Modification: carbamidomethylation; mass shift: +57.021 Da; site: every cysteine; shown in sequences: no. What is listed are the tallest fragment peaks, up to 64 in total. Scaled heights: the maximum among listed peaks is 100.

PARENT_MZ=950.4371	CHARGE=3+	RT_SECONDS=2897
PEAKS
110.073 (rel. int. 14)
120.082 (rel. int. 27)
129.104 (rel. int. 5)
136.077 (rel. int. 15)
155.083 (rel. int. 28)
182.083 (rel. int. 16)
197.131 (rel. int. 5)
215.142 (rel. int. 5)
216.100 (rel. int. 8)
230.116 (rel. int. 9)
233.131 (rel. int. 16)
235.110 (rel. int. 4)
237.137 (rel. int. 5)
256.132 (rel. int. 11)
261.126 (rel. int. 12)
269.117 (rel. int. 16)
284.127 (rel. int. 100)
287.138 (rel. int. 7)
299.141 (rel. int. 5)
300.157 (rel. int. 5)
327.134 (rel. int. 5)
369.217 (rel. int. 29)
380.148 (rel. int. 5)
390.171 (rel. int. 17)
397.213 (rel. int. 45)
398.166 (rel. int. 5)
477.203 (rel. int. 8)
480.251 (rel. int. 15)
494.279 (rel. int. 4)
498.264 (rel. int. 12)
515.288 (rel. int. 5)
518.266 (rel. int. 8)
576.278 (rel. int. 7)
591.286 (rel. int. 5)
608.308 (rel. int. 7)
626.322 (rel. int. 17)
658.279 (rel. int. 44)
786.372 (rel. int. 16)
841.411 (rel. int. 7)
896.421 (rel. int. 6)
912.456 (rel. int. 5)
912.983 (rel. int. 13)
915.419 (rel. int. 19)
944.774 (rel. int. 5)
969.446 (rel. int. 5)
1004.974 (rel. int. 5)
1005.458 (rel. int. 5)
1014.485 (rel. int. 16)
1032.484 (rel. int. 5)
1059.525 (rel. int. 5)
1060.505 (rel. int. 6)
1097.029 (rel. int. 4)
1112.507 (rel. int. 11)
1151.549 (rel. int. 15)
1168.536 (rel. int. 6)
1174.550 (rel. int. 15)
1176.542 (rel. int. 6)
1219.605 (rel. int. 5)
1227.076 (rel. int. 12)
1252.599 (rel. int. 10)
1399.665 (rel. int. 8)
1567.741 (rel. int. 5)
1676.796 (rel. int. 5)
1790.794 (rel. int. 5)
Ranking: {"PGEITQSQAFDFEFTHVEKPYESY": "good, 90%"}
Molecular formula: C131H181N29O43
Calculated monoisotopic mass: 2848.2868 Da
Intensity explained: 86%
Bond coverage: 18 of 23
Taxon: Homo sapiens
Measured neutral mass: 2848.289 Da
Residues the ladder does not order: P1-G2, S7-Q8, F12-E13, P20-E22
Fragment assignments: 182.083 is y1, 269.117 is y2, 658.279 is y5, 786.372 is y6, 915.419 is y7, 1014.485 is y8, 1151.549 is y9, 576.278 is y9^2, 1252.599 is y10, 1399.665 is y11, 1790.794 is y14, 969.446 is y15^2, 1112.507 is y18^2, 1176.542 is y19^2, 155.083 is b2, 284.127 is b3, 397.213 is b4, 498.264 is b5, 626.322 is b6, 841.411 is b8, 912.456 is b9, 1059.525 is b10, 1174.550 is b11, 1032.484 is b18^2, 380.148 is y3-H2O, 480.251 is b5-H2O, 608.308 is b6-H2O, 256.132 is a3, 369.217 is a4, 944.774 is p-NH3^3, 197.131 is IT-H2O internal, 215.142 is IT internal, 216.100 is QS internal, 230.116 is TQ internal, 233.131 is PY-CO internal, 237.137 is HV internal, 261.126 is PY internal, 287.138 is SQA internal, 300.157 is GEI internal, 390.171 is PYE internal, 477.203 is PYES internal, 494.279 is HVEK internal, 518.266 is EKPY internal, 110.073 is imm. H, 120.082 is imm. F, 136.077 is imm. Y

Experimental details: Sample species: Homo sapiens. The spectra were recorded with HCD fragmentation.